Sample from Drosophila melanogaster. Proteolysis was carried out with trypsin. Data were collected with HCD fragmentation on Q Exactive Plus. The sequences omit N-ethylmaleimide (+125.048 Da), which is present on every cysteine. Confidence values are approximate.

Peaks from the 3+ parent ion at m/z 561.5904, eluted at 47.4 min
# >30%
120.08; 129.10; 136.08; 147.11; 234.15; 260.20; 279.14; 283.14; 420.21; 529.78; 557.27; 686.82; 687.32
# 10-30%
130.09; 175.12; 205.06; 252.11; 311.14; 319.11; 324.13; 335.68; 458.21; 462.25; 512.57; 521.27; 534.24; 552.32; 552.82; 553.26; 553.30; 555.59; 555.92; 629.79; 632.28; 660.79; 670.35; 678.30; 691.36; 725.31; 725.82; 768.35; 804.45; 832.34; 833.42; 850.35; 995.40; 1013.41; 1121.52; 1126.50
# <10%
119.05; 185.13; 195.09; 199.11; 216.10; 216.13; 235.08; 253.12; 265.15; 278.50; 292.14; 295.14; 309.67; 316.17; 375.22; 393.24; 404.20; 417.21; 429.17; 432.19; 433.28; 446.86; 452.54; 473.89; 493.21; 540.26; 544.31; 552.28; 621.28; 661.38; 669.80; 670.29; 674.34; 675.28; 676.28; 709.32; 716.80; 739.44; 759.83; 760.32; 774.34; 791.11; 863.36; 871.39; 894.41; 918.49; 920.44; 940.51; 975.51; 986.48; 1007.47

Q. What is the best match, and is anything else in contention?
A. {"FYNHNSSYIHGESK": "99%"}

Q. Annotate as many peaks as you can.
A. 147.11 [y1] | 234.15 [y2] | 420.21 [y4] | 557.27 [y5] | 279.14 [y5^2+] | 670.35 [y6] | 335.68 [y6^2+] | 833.42 [y7] | 417.21 [y7^2+] | 920.44 [y8] | 1007.47 [y9] | 1121.52 [y10] | 629.79 [y11^2+] | 686.82 [y12^2+] | 458.21 [y12^3+] | 768.35 [y13^2+] | 512.57 [y13^3+] | 311.14 [b2] | 676.28 [b5] | 850.35 [b7] | 1013.41 [b8] | 1126.50 [b9] | 632.28 [b10^2+] | 660.79 [b11^2+] | 725.31 [b12^2+] | 129.10 [y1-H2O] | 130.09 [y1-NH3] | 216.13 [y2-H2O] | 621.28 [y11-NH3^2+] | 678.30 [y12-NH3^2+] | 832.34 [b7-H2O] | 995.40 [b8-H2O] | 716.80 [b12-NH3^2+] | 760.32 [b13-NH3^2+] | 283.14 [a2] | 555.59 [precursor-H2O^3+] | 555.92 [precursor-NH3^3+] | 195.09 [int. HG] | 252.11 [int. NH] | 324.13 [int. HGE] | 120.08 [immonium F] | 136.08 [immonium Y] | 687.32 [y12^2+ iso1] | 725.82 [b12^2+ iso1]